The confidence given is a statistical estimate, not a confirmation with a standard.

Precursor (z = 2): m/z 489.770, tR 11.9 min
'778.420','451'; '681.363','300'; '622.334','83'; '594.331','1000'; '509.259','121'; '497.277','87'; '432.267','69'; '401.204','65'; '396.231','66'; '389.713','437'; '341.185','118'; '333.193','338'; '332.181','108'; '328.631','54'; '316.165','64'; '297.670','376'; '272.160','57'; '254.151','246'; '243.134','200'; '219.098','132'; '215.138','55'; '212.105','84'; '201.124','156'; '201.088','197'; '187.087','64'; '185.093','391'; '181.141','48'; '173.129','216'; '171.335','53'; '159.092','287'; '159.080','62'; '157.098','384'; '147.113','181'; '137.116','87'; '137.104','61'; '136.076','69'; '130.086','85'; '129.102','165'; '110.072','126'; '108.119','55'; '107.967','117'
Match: LSPSPTSQR(+6.02)
Estimated probability: 99%
Mods: a heavy SILAC label on R9; Calculated monoisotopic mass: 977.5237 Da; Explained intensity: 57%; Bonds covered: 6 of 8; From protein: Prelamin-A/C (LMNA, P02545); Organism: Homo sapiens; Neutral mass: 977.525 Da; Order taken from the database: L1-S2, S7-Q8
Explained peaks: 157.098 is internal-SP-28 | 173.129 is a2 | 181.141 is y1 | 185.093 is internal-SP | 201.124 is b2 | 297.670 is y5^2 | 332.181 is y6-18^2 | 341.185 is y6^2 | 389.713 is y7^2 | 396.231 is y3 | 497.277 is y4 | 594.331 is y5 | 681.363 is y6 | 778.420 is y7

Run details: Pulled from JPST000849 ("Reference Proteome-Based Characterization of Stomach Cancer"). The biological material was derived from Homo sapiens. Experimental condition: strain: MKN-74; material: cells; health: stomach cancer; fraction: fraction 7. Cleavage enzyme: trypsin. Instrument: Q Exactive, HCD.